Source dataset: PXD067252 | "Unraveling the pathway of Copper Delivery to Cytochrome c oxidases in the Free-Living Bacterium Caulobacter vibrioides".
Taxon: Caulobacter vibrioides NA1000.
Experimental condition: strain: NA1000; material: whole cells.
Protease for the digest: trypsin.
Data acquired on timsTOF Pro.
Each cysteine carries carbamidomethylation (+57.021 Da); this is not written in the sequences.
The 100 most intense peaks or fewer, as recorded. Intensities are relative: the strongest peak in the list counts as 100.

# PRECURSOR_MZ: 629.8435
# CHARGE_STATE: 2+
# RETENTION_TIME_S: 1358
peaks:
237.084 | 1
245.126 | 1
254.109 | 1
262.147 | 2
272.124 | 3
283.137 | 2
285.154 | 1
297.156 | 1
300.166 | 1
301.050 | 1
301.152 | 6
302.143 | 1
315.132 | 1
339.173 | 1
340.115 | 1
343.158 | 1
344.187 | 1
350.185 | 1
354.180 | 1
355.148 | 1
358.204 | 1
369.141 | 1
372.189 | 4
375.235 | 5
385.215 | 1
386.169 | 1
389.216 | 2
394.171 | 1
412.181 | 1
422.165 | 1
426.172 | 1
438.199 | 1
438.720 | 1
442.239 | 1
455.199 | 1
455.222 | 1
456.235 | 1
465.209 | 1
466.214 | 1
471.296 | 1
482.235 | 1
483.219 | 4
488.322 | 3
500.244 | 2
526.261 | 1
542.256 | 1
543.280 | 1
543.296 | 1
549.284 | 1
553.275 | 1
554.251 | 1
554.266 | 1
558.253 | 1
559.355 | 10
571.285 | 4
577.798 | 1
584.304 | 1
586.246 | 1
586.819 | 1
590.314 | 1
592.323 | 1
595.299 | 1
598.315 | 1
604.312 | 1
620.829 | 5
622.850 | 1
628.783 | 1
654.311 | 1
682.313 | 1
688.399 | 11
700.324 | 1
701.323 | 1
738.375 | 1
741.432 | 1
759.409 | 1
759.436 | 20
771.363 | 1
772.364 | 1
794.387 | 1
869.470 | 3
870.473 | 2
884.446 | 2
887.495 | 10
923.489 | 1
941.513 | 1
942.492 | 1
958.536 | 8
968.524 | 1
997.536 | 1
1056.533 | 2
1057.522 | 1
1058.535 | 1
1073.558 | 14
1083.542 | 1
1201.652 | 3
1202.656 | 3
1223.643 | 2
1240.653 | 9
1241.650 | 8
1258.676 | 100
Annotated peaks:
262.15	y2
375.24	y3
488.32	y4
559.36	y5
688.40	y6
759.44	y7
887.50	y8
958.54	y9
1073.56	y10
1201.65	y11
301.15	b3
372.19	b4
500.24	b5
571.29	b6
700.32	b7
771.36	b8
884.45	b9
997.54	b10
245.13	y2-17
358.20	y3-17
471.30	y4-17
741.43	y7-18
941.51	y9-17
1056.53	y10-17
592.32	y11-18^2
283.14	b3-18
354.18	b4-18
482.24	b5-18
483.22	b5-17
553.28	b6-18
554.25	b6-17
682.31	b7-18
620.83	p-18^2
1258.68	p
272.12	int AEA
315.13	int DAQ
386.17	int DAQA
701.32	b7 isotope
772.36	b8 isotope
1202.66	y11 isotope
Best match: GKDAQAEAILSR [99%]
Formula: C52H91N17O19 | Mass error: +3.8 ppm | Share of listed intensity explained: 81% | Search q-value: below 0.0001 | Protein match: Glucose/fructose transport protein (CCNA_00857, A0A0H3C6H3) | Protein's organism: Caulobacter vibrioides | Observed mass: 1257.672 Da | Order not fixed by the main ion series: S11-R12